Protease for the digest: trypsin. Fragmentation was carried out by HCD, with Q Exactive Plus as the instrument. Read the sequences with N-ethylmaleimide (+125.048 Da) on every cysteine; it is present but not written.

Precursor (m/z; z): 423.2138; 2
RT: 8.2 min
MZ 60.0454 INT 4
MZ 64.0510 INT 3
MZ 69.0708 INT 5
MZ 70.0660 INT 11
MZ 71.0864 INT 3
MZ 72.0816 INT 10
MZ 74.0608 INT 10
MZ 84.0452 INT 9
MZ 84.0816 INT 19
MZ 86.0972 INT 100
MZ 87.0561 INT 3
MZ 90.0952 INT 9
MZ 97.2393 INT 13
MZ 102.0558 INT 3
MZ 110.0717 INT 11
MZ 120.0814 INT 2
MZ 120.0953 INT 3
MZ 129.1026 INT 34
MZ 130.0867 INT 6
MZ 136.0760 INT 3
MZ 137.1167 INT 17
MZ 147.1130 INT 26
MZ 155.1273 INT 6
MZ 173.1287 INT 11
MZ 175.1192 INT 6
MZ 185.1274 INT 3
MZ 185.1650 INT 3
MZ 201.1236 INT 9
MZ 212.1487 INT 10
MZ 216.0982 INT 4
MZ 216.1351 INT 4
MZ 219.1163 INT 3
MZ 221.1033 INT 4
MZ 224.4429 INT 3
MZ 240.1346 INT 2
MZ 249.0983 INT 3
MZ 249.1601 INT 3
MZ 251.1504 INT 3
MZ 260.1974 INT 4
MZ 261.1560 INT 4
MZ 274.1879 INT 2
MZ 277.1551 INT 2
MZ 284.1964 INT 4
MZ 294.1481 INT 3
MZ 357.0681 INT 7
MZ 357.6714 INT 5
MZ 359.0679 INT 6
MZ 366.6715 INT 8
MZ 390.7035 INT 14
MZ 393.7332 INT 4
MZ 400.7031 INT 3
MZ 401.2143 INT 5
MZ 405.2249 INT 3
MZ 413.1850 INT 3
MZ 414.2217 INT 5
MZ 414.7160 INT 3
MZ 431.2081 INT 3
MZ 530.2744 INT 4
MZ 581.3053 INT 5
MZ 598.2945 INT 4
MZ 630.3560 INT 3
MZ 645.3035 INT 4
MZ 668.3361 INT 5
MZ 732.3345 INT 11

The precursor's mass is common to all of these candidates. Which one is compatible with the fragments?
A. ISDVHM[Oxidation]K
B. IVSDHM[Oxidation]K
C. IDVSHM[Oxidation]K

Option A: ISDVHM[Oxidation]K.

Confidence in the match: near certain
Annotation: 86.10 immonium L/I; 129.10 y1-H2O; 147.11 y1; 84.08 immonium K-NH3; 173.13 a2; 110.07 immonium H; 732.33 y6; 72.08 immonium V; 201.12 b2; 366.67 y6++; 130.09 y1-NH3; 581.31 y5-CH4SO; 668.34 y6-CH4SO; 530.27 y4; 60.05 immonium S; 645.30 y5; 431.21 y3; 294.15 y2